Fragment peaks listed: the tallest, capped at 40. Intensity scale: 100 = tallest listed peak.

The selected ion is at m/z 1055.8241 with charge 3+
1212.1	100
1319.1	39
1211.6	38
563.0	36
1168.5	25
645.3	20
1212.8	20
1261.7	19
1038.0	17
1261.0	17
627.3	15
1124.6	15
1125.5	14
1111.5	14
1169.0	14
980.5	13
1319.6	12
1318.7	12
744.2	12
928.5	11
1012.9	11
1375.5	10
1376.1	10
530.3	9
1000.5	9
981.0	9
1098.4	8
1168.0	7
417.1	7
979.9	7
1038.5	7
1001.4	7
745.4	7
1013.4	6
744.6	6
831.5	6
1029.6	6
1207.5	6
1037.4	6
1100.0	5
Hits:
* VSDDLDVSNFDGEFTSEAIPVGPDKDAPTK, 90%
Intensity explained: 45% | Bond coverage: 10 of 29 | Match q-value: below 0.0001 | Protein match: non-specific serine/threonine protein kinase (AB1Y20_013329, A0AB34IN07) | Protein positions: 482-511 | Measured neutral mass: 3164.450 Da | Residues whose order the peaks leave open: V1-D4, N9-F10, G12-I19, P20-V21, G22-D26, A27-K30
Marked peaks: 928.5 y_9, 1124.6 y_11, 563.0 y_11^2, 979.9 y_19^2, 1037.4 y_20^2, 1168.5 y_22^2, 1211.6 y_23^2, 1261.0 y_24^2, 1319.1 y_25^2, 417.1 b_4, 530.3 b_5, 645.3 b_6, 831.5 b_8, 1207.5 b_11, 1376.1 b_26^2, 627.3 b_6-H2O, 1012.9 b_19-H2O^2 or b_19-NH3^2

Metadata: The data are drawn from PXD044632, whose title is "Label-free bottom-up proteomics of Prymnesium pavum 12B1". The sample under study is from Prymnesium parvum. Sample conditions: strain: 12B1; material: lyophilized cell pellet; extract: tryptic peptides (urea/SDS lysate). enzyme=trypsin. Acquisition: CID on Orbitrap Fusion. Fragment tolerance: 0.5 m/z.